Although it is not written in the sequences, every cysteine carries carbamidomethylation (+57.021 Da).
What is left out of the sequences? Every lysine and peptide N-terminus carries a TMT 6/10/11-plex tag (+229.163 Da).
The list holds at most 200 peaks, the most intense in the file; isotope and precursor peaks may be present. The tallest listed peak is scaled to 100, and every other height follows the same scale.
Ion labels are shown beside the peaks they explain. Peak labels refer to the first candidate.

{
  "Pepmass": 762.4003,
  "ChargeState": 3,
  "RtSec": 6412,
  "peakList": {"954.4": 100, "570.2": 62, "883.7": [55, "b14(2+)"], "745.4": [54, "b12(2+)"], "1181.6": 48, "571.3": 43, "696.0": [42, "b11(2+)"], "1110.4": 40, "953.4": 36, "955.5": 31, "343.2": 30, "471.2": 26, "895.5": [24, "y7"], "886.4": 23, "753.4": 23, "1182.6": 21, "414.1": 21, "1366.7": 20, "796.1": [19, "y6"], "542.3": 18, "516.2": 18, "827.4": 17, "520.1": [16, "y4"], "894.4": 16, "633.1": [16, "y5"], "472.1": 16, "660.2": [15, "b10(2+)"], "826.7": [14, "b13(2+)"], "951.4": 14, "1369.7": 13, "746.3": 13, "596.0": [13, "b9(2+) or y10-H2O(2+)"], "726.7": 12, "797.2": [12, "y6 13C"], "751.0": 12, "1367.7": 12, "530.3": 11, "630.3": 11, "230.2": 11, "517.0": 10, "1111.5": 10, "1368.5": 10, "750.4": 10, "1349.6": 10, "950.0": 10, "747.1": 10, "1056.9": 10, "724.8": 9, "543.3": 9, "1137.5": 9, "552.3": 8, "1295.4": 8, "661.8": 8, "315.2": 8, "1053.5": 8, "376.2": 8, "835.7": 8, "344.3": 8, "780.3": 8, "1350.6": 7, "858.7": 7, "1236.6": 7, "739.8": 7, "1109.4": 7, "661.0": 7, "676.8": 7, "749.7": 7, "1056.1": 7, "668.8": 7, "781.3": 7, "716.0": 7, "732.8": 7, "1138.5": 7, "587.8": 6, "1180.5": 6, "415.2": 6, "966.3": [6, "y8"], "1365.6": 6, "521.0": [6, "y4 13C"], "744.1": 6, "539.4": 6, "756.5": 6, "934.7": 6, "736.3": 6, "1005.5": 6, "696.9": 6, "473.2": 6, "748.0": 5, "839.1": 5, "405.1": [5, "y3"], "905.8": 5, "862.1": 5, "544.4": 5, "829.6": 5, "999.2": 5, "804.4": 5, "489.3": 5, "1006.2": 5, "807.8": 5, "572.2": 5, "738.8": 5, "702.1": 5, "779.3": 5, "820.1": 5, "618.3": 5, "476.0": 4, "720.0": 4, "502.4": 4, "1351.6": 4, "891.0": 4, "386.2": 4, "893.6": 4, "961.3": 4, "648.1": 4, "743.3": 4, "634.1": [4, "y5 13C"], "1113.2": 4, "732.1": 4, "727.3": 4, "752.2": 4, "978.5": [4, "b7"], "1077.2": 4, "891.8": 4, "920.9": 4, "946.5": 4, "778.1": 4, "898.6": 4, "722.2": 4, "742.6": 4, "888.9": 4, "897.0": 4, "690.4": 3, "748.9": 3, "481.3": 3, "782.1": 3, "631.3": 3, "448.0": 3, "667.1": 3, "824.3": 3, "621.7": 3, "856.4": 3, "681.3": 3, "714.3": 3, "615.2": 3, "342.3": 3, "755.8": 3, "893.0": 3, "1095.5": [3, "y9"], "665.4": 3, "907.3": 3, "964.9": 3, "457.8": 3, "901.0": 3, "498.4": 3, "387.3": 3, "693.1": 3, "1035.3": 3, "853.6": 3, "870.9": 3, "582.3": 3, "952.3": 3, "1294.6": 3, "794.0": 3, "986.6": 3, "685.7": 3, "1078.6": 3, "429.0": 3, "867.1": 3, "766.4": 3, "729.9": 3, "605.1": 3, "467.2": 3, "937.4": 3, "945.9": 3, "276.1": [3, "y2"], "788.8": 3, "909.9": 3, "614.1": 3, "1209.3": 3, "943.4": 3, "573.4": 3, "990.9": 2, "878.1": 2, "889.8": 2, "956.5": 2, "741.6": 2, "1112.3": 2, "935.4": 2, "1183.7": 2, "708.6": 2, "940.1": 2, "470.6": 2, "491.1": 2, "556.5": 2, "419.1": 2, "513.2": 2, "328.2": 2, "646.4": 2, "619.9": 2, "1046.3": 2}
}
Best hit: NIEYAASVLEAVYIDETR [good]
Mods: only the fixed ones; Molecular formula: C99[13C]4H162N23[15N]O34; Explained intensity: 18%; Bonds covered: 9 of 17; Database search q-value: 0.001; Protein's organism: Mus musculus; Order not fixed by the main ion series: N1-S7, V8-L9, T17-R18

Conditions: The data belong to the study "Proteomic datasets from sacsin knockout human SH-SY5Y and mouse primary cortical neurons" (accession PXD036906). The sample originates from Mus musculus. The proteins had been digested by trypsin. Acquired with CID fragmentation. Low-resolution MS/MS; allow 0.5 m/z on fragment masses.